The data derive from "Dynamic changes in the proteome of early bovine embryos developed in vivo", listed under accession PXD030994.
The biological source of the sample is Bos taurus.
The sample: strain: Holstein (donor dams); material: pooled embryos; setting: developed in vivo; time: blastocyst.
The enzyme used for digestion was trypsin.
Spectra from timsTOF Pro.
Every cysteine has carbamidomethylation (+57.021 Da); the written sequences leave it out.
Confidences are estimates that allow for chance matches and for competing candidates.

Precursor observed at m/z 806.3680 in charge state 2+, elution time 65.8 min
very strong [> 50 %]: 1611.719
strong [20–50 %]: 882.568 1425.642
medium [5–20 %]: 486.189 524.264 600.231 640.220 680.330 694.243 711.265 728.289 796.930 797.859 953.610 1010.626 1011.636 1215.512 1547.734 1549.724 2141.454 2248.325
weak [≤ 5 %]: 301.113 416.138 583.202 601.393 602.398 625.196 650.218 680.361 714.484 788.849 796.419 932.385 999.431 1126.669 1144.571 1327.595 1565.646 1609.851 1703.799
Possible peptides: {"WPLSEM(ox)GDGVFETK": 0.90}
PTMs: oxidation on M6
Formula: C72H106N16O24S
Monoisotopic mass: 1610.7287 Da
Error: -4.5 ppm
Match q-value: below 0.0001
Protein: Glyoxalase domain-containing protein 4 (GLOD4, A0AAF6DM94)
Organism: Bos taurus
Observed mass: 1610.721 Da
Order not shown by the fragments: P2-L3, S4-E5, M6-D8, G9-V10, F11-K14
Explained peaks:
524.264	y4
680.361	y6
797.859	prec-17^2
932.385	b8
999.431	y9
1215.512	y11
1425.642	y13
1611.719	prec
Probably co-isolated: GNENANGAPAITLLVR, charge 2, m/z 805.43; its peaks: b3 301.113, b5 486.189, b6 600.231, y6 714.484, b8 728.289, y8 882.568, y9 953.610, y10 1010.626